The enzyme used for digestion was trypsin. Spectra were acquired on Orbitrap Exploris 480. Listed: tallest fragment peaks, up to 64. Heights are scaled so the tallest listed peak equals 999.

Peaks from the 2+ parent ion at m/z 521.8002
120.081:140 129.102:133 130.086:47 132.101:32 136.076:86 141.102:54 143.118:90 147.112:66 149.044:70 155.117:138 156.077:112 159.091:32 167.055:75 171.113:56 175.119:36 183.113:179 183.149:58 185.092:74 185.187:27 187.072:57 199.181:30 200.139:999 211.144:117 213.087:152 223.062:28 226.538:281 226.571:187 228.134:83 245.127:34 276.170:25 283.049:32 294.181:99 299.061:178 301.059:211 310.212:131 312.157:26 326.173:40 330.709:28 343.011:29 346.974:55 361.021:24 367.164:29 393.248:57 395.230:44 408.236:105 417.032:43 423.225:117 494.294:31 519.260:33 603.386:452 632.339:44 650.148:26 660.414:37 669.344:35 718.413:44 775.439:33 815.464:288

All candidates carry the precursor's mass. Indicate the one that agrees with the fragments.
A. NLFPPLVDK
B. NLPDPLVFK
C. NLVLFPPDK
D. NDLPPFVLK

B

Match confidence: 99%
Identified fragments: imm(F) 120.081, y1-H2O 129.102, y1-NH3 130.086, y1 147.112, LP-CO internal 183.149, PD-CO internal 185.092, a2 200.139, LP internal 211.144, PD internal 213.087, b2 228.134, y2-H2O 276.170, y2 294.181, PLV internal 310.212, LPD internal 326.173, y3 393.248, y7(2+) 408.236, LPDP internal 423.225, b5-H2O 519.260, y5 603.386, b6-H2O 632.339, y6 718.413, y7 815.464